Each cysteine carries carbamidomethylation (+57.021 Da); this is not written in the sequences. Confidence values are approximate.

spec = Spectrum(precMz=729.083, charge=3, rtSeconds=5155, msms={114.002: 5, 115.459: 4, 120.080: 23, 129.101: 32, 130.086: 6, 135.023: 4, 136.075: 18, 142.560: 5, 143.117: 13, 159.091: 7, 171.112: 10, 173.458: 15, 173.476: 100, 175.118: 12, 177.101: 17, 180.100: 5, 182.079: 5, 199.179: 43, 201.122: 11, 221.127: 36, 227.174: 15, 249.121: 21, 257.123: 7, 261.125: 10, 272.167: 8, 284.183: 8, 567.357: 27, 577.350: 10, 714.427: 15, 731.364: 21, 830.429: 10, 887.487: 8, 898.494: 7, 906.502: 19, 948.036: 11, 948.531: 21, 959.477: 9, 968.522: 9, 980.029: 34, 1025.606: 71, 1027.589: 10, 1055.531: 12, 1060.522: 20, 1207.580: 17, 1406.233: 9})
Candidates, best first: {"ILM[Oxidation]DDLTTLKPTIFPVVPR": "strong"}
Modifications: oxidation on M3
Elemental formula: C101H169N23O28S
Calculated monoisotopic mass: 2184.2228 Da
Matched intensity: 42%
Bond coverage: 8 of 18
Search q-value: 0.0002
Observed mass: 2184.227 Da
Order taken from the database: D4-L9, P11-I13, P15-V17
What each peak is: 175.118 -> y1, 272.167 -> y2, 567.357 -> y5, 284.183 -> y5(2+), 714.427 -> y6, 1025.606 -> y9, 577.350 -> y10(2+), 906.502 -> y16(2+), 980.029 -> y17(2+), 227.174 -> b2, 968.522 -> b9-CH4SO, 948.531 -> b17-H2O(2+), 199.179 -> a2, 261.125 -> internal-LM[Oxidation], 120.080 -> immonium F

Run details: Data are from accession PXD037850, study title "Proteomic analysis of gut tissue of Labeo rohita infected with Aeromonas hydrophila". The sample was taken from Labeo rohita. The sample: material: intestine tissue; treatment: vehicle (PBS injection); time: 48 hours post infection. enzyme=trypsin. Which instrument and fragmentation? Orbitrap Fusion and HCD.